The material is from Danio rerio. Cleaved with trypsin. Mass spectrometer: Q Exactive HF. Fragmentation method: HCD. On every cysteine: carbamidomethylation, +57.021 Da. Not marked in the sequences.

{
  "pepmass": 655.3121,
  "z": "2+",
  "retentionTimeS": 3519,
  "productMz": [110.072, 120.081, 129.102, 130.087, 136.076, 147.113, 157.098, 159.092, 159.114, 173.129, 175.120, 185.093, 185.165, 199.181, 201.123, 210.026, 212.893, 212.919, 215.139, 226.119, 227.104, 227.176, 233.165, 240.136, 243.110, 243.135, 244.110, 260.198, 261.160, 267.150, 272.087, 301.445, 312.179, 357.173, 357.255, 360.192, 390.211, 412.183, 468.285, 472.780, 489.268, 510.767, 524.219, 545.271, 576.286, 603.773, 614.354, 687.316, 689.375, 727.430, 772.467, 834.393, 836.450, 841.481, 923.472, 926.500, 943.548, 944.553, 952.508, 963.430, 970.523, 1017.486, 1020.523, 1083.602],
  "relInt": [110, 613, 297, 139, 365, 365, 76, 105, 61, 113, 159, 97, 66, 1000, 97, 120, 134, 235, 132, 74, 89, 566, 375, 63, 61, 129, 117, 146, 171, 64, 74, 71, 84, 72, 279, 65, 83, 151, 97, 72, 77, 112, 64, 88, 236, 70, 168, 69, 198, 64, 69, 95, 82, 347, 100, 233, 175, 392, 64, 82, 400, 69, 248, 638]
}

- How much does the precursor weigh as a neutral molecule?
  Neutral mass = 2 × (m/z − 1.00728) = 1308.610 Da.

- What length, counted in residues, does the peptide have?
  Its length is 11 residues.

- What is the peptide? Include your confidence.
  DSSPSFIWQSR (prob. 99%)

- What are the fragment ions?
  y1 (175.12), y3 (390.21), y4 (576.29), y5 (689.38), y6 (836.45), y7 (923.47), y8 (1020.52), y8++ (510.77), y9-H2O++ (545.27), b3-H2O (272.09), imm(F) (120.08), imm(W) (159.09)

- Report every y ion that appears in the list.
  y1, y3, y4, y5, y6, y7 and y8.

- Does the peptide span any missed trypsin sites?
  It has none.

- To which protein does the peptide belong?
  Guanylate cyclase (gucy2cb, U3JAG6), residues 401 to 411.

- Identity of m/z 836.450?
  The ion y6 gives the peak at m/z 836.450; it corresponds to the last 6 residues (FIWQSR), charge 1+.